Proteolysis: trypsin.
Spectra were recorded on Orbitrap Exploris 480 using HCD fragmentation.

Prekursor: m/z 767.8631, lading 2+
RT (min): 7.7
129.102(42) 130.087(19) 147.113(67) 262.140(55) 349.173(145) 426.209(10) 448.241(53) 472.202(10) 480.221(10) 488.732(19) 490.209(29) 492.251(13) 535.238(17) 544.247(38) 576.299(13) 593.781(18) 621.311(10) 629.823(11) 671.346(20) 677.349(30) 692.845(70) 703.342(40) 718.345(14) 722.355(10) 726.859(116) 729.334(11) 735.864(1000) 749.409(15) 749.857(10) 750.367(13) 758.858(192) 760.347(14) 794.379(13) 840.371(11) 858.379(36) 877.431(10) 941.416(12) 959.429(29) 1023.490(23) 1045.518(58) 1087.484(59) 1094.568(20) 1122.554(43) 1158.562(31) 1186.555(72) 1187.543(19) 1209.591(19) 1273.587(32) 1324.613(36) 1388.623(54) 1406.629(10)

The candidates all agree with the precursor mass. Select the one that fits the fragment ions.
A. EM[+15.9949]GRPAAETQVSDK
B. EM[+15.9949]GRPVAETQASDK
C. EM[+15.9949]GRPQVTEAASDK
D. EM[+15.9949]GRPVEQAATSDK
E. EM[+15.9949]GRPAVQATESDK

The peptide is EM[+15.9949]GRPAAETQVSDK (A). b and y ion matches: 21 for A, 11 for B, 11 for C, 11 for D and 12 for E.

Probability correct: 99%
Annotated peaks: y1-H2O (129.102), y1-NH3 (130.087), y1 (147.113), y2 (262.140), y3 (349.173), b4-CH4SO (426.209), y4 (448.241), b4-H2O (472.202), b9^2 (480.221), b4 (490.209), b10-H2O^2 (535.238), b10^2 (544.247), y5 (576.299), b11^2 (593.781), y12-NH3^2 (621.311), y12^2 (629.823), y13-CH4SO^2 (671.346), y6 (677.349), y13^2 (703.342), b7 (729.334), precursor-CH4SO^2 (735.864), precursor-H2O^2 (758.858), b8-CH4SO (794.379), b8-H2O (840.371), b8 (858.379), y8 (877.431), b9-H2O (941.416), b9 (959.429), b10-CH4SO (1023.490), y10 (1045.518), b10 (1087.484), b11-CH4SO (1122.554), a11 (1158.562), b11 (1186.555), b12-CH4SO (1209.591), b12 (1273.587), b13-CH4SO (1324.613), b13 (1388.623)